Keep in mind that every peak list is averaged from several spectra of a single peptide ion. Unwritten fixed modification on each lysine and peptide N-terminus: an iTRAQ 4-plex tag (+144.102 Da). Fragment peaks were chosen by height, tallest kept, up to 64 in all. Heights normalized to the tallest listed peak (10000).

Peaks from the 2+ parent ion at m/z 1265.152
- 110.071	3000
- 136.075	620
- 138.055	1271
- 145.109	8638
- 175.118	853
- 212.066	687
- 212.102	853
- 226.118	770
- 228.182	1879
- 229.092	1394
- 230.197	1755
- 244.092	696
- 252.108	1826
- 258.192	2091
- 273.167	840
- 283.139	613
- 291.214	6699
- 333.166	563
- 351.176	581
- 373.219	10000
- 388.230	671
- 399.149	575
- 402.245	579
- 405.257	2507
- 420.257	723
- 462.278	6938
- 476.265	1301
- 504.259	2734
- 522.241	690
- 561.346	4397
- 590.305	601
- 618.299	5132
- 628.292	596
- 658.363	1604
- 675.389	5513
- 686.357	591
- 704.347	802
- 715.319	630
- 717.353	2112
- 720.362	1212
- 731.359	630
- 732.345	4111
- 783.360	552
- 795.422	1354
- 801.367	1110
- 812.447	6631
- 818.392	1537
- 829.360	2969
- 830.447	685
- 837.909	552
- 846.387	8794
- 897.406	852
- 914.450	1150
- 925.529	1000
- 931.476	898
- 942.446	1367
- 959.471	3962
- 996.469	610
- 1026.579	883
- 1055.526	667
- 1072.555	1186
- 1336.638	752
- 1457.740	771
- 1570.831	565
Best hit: IDMNNNILSTNETIHNVGNK
P(correct): 99%
PTMs: only the fixed ones; Molecular formula: C100[13C]6H177N31[15N]2O36S; Bond coverage: 16 of 19
Peak assignments:
- 110.071	3000 (H immonium)
- 136.075	620 (n/a)
- 138.055	1271 (n/a)
- 145.109	8638 (whole tag)
- 175.118	853 (n/a)
- 212.066	687 (n/a)
- 212.102	853 (n/a)
- 226.118	770 (n/a)
- 228.182	1879 (n/a)
- 229.092	1394 (internal NN)
- 230.197	1755 (a_1)
- 244.092	696 (internal NE)
- 252.108	1826 (internal HN)
- 258.192	2091 (b_1)
- 273.167	840 (n/a)
- 283.139	613 (n/a)
- 291.214	6699 (y_1)
- 333.166	563 (n/a)
- 351.176	581 (internal HNV)
- 373.219	10000 (b_2)
- 388.230	671 (y_2-NH3)
- 399.149	575 (n/a)
- 402.245	579 (n/a)
- 405.257	2507 (y_2)
- 420.257	723 (n/a)
- 462.278	6938 (y_3)
- 476.265	1301 (a_3)
- 504.259	2734 (b_3)
- 522.241	690 (n/a)
- 561.346	4397 (y_4)
- 590.305	601 (a_4)
- 618.299	5132 (b_4)
- 628.292	596 (n/a)
- 658.363	1604 (y_5-NH3)
- 675.389	5513 (y_5)
- 686.357	591 (n/a)
- 704.347	802 (a_5)
- 715.319	630 (b_5-NH3)
- 717.353	2112 (n/a)
- 720.362	1212 (n/a)
- 731.359	630 (n/a)
- 732.345	4111 (b_5)
- 783.360	552 (n/a)
- 795.422	1354 (y_6-NH3)
- 801.367	1110 (n/a)
- 812.447	6631 (y_6)
- 818.392	1537 (a_6)
- 829.360	2969 (b_6-NH3)
- 830.447	685 (n/a)
- 837.909	552 (n/a)
- 846.387	8794 (b_6)
- 897.406	852 (n/a)
- 914.450	1150 (n/a)
- 925.529	1000 (y_7)
- 931.476	898 (a_7)
- 942.446	1367 (b_7-NH3)
- 959.471	3962 (b_7)
- 996.469	610 (n/a)
- 1026.579	883 (y_8)
- 1055.526	667 (b_8-NH3)
- 1072.555	1186 (b_8)
- 1336.638	752 (n/a)
- 1457.740	771 (y_12)
- 1570.831	565 (y_13)

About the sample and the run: The sample was sourced from Plasmodium falciparum. Tandem mass spectra were obtained by HCD.